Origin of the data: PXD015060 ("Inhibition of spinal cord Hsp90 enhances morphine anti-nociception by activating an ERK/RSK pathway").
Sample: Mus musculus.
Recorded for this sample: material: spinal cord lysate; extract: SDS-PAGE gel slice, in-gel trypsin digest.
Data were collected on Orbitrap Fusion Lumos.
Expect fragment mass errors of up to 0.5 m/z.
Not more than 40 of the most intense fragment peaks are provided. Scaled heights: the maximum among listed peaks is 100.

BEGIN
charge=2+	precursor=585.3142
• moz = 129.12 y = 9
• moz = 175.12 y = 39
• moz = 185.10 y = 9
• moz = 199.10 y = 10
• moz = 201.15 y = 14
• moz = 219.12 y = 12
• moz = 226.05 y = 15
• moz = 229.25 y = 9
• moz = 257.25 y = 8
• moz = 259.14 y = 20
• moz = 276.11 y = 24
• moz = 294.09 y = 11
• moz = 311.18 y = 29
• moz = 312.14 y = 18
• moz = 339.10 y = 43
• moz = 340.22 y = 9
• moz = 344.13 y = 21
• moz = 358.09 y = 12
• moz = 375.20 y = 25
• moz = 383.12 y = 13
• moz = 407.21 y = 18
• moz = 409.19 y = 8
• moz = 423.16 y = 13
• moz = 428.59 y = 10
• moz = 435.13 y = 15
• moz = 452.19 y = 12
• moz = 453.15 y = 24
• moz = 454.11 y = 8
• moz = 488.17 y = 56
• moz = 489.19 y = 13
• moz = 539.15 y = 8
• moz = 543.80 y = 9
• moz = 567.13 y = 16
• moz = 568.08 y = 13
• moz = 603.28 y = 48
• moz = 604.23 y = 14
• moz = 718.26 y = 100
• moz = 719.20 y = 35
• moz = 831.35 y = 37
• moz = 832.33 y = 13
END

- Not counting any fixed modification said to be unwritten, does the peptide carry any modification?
  Yes, list ammonia loss on the N-terminus.

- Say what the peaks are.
  175.12	y1
226.05	b2
276.11	y2
311.18	a3
339.10	b3
375.20	y3
435.13	b4-NH3
452.19	b4
488.17	y4
489.19	y4 isotope
539.15	a5
567.13	b5
603.28	y5
604.23	y5 isotope
718.26	y6
719.20	y6 isotope
831.35	y7
832.33	y7 isotope

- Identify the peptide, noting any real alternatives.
  (-nh3)-QNLLDDLVTR [0.99]